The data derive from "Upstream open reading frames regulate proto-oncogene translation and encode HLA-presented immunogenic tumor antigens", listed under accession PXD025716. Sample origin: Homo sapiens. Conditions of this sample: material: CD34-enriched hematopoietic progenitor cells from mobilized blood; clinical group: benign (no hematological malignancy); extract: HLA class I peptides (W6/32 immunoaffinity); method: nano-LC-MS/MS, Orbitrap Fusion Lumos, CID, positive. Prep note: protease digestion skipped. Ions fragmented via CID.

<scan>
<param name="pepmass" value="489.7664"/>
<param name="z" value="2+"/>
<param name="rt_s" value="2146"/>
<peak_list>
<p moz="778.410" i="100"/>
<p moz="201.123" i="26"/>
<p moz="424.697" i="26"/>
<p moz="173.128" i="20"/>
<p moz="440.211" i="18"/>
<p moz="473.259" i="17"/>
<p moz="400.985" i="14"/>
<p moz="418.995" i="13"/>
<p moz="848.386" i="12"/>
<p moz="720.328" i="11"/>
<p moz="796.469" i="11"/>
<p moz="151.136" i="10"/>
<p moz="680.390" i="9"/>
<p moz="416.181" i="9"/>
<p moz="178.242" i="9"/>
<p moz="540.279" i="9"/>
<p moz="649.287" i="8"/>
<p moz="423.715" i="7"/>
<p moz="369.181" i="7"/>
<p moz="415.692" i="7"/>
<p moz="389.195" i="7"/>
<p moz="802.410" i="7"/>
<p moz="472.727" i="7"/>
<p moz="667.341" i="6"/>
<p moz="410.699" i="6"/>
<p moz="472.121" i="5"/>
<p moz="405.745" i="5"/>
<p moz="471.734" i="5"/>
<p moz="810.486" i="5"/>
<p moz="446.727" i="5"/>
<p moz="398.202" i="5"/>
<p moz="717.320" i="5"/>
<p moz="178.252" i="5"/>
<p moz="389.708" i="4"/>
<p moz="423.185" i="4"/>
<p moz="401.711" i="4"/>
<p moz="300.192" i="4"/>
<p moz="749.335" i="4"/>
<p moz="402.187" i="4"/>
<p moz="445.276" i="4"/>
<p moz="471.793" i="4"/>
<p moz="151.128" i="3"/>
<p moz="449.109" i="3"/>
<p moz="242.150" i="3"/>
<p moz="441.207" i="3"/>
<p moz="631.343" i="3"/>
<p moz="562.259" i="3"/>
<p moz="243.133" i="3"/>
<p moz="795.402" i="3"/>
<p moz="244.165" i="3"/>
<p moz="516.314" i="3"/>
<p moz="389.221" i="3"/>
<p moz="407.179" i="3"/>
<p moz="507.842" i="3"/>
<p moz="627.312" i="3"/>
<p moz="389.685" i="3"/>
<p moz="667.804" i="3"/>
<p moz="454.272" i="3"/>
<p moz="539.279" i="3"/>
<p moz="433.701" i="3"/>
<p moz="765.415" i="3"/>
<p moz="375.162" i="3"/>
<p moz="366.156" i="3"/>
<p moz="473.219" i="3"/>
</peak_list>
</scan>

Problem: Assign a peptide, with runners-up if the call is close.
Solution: TVFDAGLQK (confidence 99%)

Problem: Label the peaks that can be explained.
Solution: 445.276 (y4+), 516.314 (y5+), 631.343 (y6+), 778.410 (y7+), 389.708 (y7++), 201.123 (b2+), 173.128 (a2+), 242.150 (int. AGL)

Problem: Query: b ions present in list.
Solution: b2.

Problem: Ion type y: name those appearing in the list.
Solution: y4, y5, y6 and y7.

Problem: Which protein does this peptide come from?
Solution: Transcription factor Gibbin (AHDC1, Q5TGY3), residues 1388 to 1396.